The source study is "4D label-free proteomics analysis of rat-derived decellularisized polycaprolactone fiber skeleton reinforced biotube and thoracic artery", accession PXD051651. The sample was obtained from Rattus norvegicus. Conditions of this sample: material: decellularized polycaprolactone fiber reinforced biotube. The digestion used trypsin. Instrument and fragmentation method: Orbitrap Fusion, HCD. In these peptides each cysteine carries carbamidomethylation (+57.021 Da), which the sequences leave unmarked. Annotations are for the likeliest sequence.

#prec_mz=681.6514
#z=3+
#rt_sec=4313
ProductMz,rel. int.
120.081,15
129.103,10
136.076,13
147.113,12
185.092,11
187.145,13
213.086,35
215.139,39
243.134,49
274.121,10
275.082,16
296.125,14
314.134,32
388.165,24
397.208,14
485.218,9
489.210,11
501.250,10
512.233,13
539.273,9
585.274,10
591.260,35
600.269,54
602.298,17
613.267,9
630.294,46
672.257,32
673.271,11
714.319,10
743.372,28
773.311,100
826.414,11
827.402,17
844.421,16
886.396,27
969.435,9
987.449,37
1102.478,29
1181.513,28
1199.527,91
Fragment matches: 773.311 [y6], 1199.527 [y10], 600.269 [y10^2], 243.134 [b2], 630.294 [b5], 215.139 [a2], 987.449 [y8], 213.086 [internal PD], 591.260 [y10-H2O^2], 672.257 [y5], 314.134 [internal TPD], 1102.478 [y9], 743.372 [b6], 1181.513 [y10-H2O], 886.396 [y7], 388.165 [internal ICN], 602.298 [a5], 827.402 [b7-NH3], 275.082 [internal CN], 844.421 [b7], 296.125 [internal TPD-H2O], 397.208 [y3], 512.233 [y4], 136.076 [imm(Y)], 147.113 [y1], 185.092 [internal PD-CO], 489.210 [internal CNLT], 826.414 [b7-H2O], 501.250 [internal ICNL], 129.103 [y1-H2O], 274.121 [internal IC], 969.435 [y8-H2O], 485.218 [y8-H2O^2], 613.267 [b5-NH3]
Best candidate: LEICNLTPDTLTCDSYK 0.99
Modified residues: only the fixed ones; Elemental formula: C86H139N21O32S2; Monoisotopic mass: 2041.9336 Da; Mass error: -0.6 ppm; Backbone bonds with an ion: 12 of 16; Source protein: Calpain-2 catalytic subunit (Capn2, Q07009); Position in protein: 338-354; Precursor neutral mass: 2041.932 Da; Order not fixed by the main ion series: L1-E2, I3-N5, S15-Y16